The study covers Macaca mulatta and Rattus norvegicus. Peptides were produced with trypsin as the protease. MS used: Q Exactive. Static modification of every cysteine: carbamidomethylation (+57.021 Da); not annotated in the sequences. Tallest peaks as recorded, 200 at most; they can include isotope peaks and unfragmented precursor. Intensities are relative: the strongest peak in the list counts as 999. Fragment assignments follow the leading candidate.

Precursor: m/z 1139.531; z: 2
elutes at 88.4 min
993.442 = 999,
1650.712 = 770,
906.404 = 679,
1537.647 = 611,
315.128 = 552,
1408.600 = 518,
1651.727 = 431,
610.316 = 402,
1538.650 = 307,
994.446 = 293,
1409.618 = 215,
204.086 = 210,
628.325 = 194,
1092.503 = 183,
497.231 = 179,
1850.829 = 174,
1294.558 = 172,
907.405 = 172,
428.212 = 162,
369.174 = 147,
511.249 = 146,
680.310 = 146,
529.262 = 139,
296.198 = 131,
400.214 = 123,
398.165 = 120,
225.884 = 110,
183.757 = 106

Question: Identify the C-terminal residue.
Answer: Residue: lysine (K).

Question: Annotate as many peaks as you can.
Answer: 680.310 y6 | 906.404 y8 +PE | 993.442 y9 +S | 1092.503 y10 +V | 1294.558 y12 +SD | 1408.600 y13 +N | 1537.647 y14 +E | 1650.712 y15 +I | 1850.829 y17 +TV | 315.128 b4 | 428.212 b5 +I | 529.262 b6 +T | 628.325 b7 +V | 511.249 b6-H2O | 610.316 b7-H2O | 400.214 a5 | 907.405 y8 M+1 | 994.446 y9 M+1 | 1538.650 y14 M+1 | 1651.727 y15 M+1

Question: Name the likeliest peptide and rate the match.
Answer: AAGDITVIENSDVSPETESSEK
How sure: 0.99

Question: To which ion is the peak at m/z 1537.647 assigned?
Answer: The identity of the m/z 1537.647 peak is y14: the last 14 residues (ENSDVSPETESSEK), charge 1+.

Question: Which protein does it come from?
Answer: Kinectin 1 (KTN1, A0A1D5R536, Macaca mulatta), residues 1300 to 1321.